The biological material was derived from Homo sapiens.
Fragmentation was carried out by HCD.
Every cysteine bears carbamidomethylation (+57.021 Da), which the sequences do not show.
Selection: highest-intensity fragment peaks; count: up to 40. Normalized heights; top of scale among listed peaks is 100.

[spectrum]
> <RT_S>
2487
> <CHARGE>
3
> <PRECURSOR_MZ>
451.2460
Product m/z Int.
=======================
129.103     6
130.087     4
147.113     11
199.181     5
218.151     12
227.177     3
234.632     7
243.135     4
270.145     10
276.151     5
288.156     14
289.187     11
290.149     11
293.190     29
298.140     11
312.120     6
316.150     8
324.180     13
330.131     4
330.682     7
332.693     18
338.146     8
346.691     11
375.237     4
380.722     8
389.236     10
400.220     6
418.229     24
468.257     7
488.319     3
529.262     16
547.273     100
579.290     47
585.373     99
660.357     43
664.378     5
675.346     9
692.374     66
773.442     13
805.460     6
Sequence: AEHLQLLEEAAK - confident
Modified residues: none
Calculated monoisotopic mass: 1350.7143 Da
Precursor mass error: +1.4 ppm
Share of listed intensity explained: 64%
Source protein: DNA replication licensing factor MCM5 (MCM5, P33992)
Protein's organism: Homo sapiens
Neutral mass: 1350.716 Da
Peak assignments: 129.103 is y1-H2O+ | 130.087 is y1-NH3+ | 147.113 is y1+ | 199.181 is internal LL-CO | 218.151 is y2+ | 227.177 is internal LL | 243.135 is internal LE | 289.187 is y3+ | 290.149 is b5++ | 312.120 is internal EEA-H2O | 330.131 is internal EEA | 330.682 is y6++ | 338.146 is b3+ | 346.691 is b6++ | 400.220 is y4-H2O+ | 418.229 is y4+ | 529.262 is y5-H2O+ | 547.273 is y5+ | 579.290 is b5+ | 660.357 is y6+ | 664.378 is a6+ | 675.346 is b6-NH3+ | 692.374 is b6+ | 773.442 is y7+ | 805.460 is b7+